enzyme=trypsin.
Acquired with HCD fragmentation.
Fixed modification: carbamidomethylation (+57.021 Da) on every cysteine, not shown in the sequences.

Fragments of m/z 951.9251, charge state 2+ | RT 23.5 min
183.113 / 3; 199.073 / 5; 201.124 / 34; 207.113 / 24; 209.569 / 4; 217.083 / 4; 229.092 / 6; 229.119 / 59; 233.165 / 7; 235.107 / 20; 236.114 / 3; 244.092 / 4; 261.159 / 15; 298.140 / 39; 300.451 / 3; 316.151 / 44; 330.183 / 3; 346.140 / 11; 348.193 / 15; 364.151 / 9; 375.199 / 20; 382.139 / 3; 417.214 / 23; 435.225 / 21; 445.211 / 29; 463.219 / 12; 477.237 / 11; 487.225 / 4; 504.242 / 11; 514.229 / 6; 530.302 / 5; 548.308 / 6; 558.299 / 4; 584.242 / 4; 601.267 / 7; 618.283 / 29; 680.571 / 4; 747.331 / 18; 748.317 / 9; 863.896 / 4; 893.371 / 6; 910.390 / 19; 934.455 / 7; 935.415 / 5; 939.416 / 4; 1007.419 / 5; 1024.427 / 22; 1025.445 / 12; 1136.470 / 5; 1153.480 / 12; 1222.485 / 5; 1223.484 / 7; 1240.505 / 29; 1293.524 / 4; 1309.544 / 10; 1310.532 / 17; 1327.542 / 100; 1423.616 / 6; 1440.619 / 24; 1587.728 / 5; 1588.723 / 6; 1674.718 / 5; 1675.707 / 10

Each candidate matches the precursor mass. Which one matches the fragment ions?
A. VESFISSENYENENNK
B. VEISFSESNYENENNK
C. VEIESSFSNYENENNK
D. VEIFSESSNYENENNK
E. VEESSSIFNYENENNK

Best fit: A

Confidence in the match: very high
Fragment annotation: 1327.54 = y(11), 229.12 = b(2), 316.15 = b(3), 298.14 = b(3)-H2O, 201.12 = a(2), 445.21 = b(4)-H2O, 1240.51 = y(10), 618.28 = y(5), 1440.62 = y(12), 207.11 = int SF-CO, 1024.43 = y(8), 435.23 = a(4), 235.11 = int SF, 375.20 = y(3), 910.39 = y(7), 747.33 = y(6), 1310.53 = y(11)-NH3, 261.16 = y(2), 348.19 = int SFI, 1153.48 = y(9), 463.22 = b(4), 346.14 = int ESF-H2O, 504.24 = y(4), 477.24 = int ESFI, 1309.54 = y(11)-H2O, 364.15 = int ESF, 1223.48 = y(10)-NH3, 601.27 = y(5)-NH3, 1423.62 = y(12)-NH3, 893.37 = y(7)-NH3, 229.09 = int NN, 199.07 = int ES-H2O, 1222.49 = y(10)-H2O, 1674.72 = y(14), 1007.42 = y(8)-NH3, 217.08 = int ES, 558.30 = b(5)-H2O, 244.09 = int EN, 330.18 = int SFI-H2O